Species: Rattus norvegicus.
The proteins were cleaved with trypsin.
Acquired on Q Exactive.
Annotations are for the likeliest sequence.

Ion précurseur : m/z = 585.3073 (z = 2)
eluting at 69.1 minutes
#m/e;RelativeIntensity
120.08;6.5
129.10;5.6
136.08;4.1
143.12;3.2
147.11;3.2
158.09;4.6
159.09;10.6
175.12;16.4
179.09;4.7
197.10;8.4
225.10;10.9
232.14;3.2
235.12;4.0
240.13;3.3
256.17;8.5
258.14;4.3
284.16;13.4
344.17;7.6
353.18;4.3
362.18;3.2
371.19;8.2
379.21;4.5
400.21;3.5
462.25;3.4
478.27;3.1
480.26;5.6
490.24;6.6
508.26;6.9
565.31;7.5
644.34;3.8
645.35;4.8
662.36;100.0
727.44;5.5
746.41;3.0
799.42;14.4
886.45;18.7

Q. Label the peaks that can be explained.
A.
175.12  y1+ +R
232.14  y2+ +G
379.21  y3+ +F
478.27  y4+ +V
565.31  y5+ +S
662.36  y6+ +P
799.42  y7+ +H
400.21  y7++
886.45  y8+ +S
284.16  b3+ +(+42.01)-AGL
371.19  b4+ +S
508.26  b5+ +H
158.09  y1-NH3+
362.18  y3-NH3+
644.34  y6-H2O+
353.18  b4-H2O+
490.24  b5-H2O+
256.17  a3+
480.26  a5+
197.10  internal SH-CO
225.10  internal SH
235.12  internal HP
240.13  internal GLS-H2O
258.14  internal GLS
120.08  immonium F

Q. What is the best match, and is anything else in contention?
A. (+42.01)-AGLSHPSVFGR
Assignment confidence: very high

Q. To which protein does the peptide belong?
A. N(G),N(G)-dimethylarginine dimethylaminohydrolase 1 (Ddah1, O08557), residues 2 to 12.

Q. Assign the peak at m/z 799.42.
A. m/z 799.42 is due to y7+, that is, the last 7 residues (HPSVFGR), charge 1+.